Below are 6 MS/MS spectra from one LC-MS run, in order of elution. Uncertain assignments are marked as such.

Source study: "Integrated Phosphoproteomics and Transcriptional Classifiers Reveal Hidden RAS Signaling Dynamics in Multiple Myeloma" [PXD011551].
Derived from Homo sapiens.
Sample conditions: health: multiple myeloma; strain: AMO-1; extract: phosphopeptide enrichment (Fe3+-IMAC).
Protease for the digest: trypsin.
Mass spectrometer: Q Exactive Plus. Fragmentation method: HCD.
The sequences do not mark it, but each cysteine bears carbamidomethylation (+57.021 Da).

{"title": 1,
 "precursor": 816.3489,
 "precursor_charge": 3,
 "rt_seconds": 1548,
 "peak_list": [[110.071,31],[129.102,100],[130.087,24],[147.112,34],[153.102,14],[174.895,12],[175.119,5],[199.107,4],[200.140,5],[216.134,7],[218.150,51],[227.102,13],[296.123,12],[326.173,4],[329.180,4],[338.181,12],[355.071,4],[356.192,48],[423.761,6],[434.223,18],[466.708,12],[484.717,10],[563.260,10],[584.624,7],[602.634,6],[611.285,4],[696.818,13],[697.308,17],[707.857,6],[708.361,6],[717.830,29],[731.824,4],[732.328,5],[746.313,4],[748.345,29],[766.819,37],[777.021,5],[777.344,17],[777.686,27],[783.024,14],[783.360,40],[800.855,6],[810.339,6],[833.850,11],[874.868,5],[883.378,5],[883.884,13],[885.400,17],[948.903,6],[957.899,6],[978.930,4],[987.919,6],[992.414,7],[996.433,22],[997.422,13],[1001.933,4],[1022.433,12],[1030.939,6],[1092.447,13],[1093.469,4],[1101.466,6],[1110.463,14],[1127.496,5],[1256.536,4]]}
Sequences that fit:
* KSAS(ph)PEVSEGHENQHGQESEAK with an M+2 precursor, 98%
Share of listed intensity explained: 64% | Precursor neutral mass: 2446.025 Da (M+2 peak)
Labelled peaks:
147.112	y1
218.150	y2
434.223	y4
563.260	y5
748.345	y7
885.400	y8
1127.496	y10
1256.536	y11
697.308	y12²⁺
833.850	y15²⁺
883.378	y16²⁺
996.433	y18²⁺
216.134	b2
129.102	y1-H2O
130.087	y1-NH3
200.140	y2-H2O
329.180	y3-H2O
1110.463	y10-NH3
874.868	y16-NH3²⁺
987.919	y18-NH3²⁺
1030.939	y19-H3PO4²⁺
199.107	b2-NH3
356.192	b4-H3PO4
731.824	b14-H3PO4²⁺
997.422	b18-H2O²⁺
783.024	prec-H3PO4³⁺
227.102	internal PE
110.071	imm. H
732.328	b14-H3PO4²⁺ isotope
783.360	prec-H3PO4³⁺ isotope
883.884	y16²⁺ isotope

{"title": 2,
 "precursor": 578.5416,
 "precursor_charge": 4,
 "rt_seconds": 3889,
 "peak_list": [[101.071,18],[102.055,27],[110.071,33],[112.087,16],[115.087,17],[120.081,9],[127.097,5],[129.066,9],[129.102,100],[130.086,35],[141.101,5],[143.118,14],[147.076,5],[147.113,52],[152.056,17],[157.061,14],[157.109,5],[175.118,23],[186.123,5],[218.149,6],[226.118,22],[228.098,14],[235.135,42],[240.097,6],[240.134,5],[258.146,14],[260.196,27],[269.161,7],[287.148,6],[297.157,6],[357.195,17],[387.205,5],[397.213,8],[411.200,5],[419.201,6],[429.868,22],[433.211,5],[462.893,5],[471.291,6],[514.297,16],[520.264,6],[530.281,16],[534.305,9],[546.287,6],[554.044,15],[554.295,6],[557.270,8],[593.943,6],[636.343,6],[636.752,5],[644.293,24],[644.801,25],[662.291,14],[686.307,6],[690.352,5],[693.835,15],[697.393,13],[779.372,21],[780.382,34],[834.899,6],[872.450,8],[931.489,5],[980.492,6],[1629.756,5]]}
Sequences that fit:
* RRSS(ph)PSARPPDVPGQQPQAAK with an M+1 precursor, 75%
* RRS(ph)SPSARPPDVPGQQPQAAK with an M+1 precursor, 10%
Precursor neutral mass: 2310.137 Da (M+1 peak)
Labelled peaks under the best match:
147.113	y1
218.149	y2
514.297	y5
872.450	y17²⁺
157.109	b2²⁺
644.293	b11²⁺
429.868	b11³⁺
693.835	b12²⁺
462.893	b12³⁺
834.899	b15²⁺
129.102	y1-H2O
130.086	y1-NH3
235.135	b4-H3PO4²⁺
297.157	internal PQA
411.200	internal PGQQ
101.071	imm. Q
112.087	imm. R-NH3

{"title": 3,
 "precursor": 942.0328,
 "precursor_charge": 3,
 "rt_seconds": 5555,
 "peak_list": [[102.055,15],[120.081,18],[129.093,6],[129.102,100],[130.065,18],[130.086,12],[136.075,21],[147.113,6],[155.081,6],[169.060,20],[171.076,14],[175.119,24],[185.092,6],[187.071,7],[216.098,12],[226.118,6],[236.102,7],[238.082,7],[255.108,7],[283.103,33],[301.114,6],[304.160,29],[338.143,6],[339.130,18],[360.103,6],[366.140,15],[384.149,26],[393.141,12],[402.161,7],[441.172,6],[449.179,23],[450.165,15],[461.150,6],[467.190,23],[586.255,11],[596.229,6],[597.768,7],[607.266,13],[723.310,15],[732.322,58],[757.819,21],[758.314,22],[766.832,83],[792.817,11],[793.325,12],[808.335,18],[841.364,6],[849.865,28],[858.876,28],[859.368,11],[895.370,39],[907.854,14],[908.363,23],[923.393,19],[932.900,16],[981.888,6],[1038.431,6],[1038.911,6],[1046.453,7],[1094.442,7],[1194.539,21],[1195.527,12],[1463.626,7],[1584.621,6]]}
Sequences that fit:
* EGNTTEDDFPS(ph)SPGN(deam)GNKSSNSSEER with an M+1 precursor, 90%
Share of listed intensity explained: 52% | Precursor neutral mass: 2823.077 Da (M+1 peak)
Labelled peaks:
175.119	y1
304.160	y2
607.266	y5
808.335	y7
895.370	y8
1194.539	y11
597.768	y11²⁺
1463.626	y14
732.322	y14²⁺
907.854	y17²⁺
1038.911	y19²⁺
187.071	b2
301.114	b3
402.161	b4
723.310	y14-H2O²⁺
766.832	y15-H2O²⁺
858.876	y17-H3PO4²⁺
169.060	b2-H2O
283.103	b3-H2O
384.149	b4-H2O
102.055	a1
155.081	internal PG
185.092	internal SP
216.098	internal NT
360.103	internal EDD
441.172	internal PGN(deam)GN
461.150	internal TEDD
120.081	imm. F
908.363	y17²⁺ isotope

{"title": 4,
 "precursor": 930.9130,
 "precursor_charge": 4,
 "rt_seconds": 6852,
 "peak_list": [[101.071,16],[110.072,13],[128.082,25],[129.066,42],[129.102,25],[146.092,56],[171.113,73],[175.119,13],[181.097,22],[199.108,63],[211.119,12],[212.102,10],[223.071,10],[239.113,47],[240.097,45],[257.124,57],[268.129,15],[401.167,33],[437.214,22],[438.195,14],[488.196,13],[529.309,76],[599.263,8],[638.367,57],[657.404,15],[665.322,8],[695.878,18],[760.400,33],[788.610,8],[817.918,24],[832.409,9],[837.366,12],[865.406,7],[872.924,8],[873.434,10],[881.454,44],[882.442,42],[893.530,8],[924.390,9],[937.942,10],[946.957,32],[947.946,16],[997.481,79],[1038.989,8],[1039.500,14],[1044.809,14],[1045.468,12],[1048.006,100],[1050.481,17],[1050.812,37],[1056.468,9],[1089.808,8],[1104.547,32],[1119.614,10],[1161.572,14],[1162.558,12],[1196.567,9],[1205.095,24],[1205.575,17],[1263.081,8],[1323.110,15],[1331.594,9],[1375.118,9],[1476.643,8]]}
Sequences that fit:
* QQPTPTS(ph)DSSSDSNLTTEEDEDRPEVHKPISGR with an M+1 precursor, 20%
* QQPTPTSDS(ph)SSDSNLTTEEDEDRPEVHKPISGR with an M+1 precursor, 15%
* QQPTPTSDSS(ph)SDSNLTTEEDEDRPEVHKPISGR with an M+1 precursor, 15%
* QQPTPTSDSSS(ph)DSNLTTEEDEDRPEVHKPISGR with an M+1 precursor, 15%
Precursor neutral mass: 3719.623 Da (M+1 peak)
Labelled peaks under the best match:
175.119	y1
529.309	y5
657.404	y6
893.530	y8
638.367	y11²⁺
695.878	y12²⁺
760.400	y13²⁺
817.918	y14²⁺
882.442	y15²⁺
946.957	y16²⁺
997.481	y17²⁺
665.322	y17³⁺
1048.006	y18²⁺
1104.547	y19²⁺
1161.572	y20²⁺
1205.095	y21²⁺
257.124	b2
873.434	y15-H2O²⁺
1039.500	y18-NH3²⁺
1196.567	y21-NH3²⁺
239.113	b2-H2O
240.097	b2-NH3
437.214	b4-H2O
438.195	b4-NH3
837.366	b8-H3PO4
101.071	a1
171.113	internal PT-CO
181.097	internal PT-H2O
199.108	internal PT
110.072	imm. H

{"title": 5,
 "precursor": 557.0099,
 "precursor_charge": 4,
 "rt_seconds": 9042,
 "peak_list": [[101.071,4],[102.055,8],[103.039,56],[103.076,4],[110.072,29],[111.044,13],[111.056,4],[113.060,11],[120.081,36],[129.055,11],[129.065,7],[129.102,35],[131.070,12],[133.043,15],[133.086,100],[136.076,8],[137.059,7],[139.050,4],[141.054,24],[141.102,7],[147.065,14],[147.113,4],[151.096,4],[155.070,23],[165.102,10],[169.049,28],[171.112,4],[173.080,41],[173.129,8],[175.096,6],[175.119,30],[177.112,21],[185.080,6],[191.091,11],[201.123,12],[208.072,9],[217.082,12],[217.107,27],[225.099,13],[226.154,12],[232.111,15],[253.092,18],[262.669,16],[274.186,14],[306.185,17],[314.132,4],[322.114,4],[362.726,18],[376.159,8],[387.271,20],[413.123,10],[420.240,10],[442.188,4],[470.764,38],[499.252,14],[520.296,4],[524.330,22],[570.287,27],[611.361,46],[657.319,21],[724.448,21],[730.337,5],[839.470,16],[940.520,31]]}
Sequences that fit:
* KPTDGASSS(ph)NCVTDISHLVR with an M+1 precursor, 50%
* KPTDGASS(ph)SNCVTDISHLVR with an M+1 precursor, 40%
Precursor neutral mass: 2224.010 Da (M+1 peak)
Labelled peaks under the best match:
175.119	y1
274.186	y2
387.271	y3
524.330	y4
262.669	y4²⁺
611.361	y5
306.185	y5²⁺
724.448	y6
362.726	y6²⁺
839.470	y7
420.240	y7²⁺
940.520	y8
470.764	y8²⁺
520.296	y9²⁺
226.154	b2
499.252	b5
570.287	b6
657.319	b7
314.132	internal PTD
110.072	imm. H
133.043	imm. C(cam)

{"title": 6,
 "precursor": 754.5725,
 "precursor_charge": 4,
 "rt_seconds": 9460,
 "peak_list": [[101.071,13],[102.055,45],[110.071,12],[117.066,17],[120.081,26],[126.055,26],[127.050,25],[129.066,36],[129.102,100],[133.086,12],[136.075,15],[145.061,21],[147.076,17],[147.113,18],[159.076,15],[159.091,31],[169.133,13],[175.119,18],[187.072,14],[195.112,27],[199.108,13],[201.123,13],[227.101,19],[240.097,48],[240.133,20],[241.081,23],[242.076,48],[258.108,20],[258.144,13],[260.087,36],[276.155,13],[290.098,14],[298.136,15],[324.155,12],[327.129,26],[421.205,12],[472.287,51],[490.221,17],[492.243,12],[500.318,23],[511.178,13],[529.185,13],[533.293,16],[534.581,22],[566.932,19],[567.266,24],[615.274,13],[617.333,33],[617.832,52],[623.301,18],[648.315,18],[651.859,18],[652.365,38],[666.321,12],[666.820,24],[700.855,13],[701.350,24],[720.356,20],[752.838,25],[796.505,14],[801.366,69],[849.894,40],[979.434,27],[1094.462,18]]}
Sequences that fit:
* GSDASWKNDQEPPPEALDFS(ph)DDEKEK with an M+1 precursor, 85%
Share of listed intensity explained: 45% | Precursor neutral mass: 3014.261 Da (M+1 peak)
Labelled peaks:
147.113	y1
276.155	y2
533.293	y4
648.315	y5
145.061	b2
260.087	b3
129.102	y1-H2O
258.144	y2-H2O
979.434	y8-H3PO4
490.221	y8-H3PO4²⁺
1094.462	y9-H3PO4
752.838	y13-H3PO4²⁺
801.366	y14-H3PO4²⁺
849.894	y15-H3PO4²⁺
127.050	b2-H2O
242.076	b3-H2O
117.066	a2
324.155	internal EPP
421.205	internal EPPP
492.243	internal PPPEA
623.301	internal PPEALD
101.071	imm. Q
102.055	imm. E
120.081	imm. F
159.091	imm. W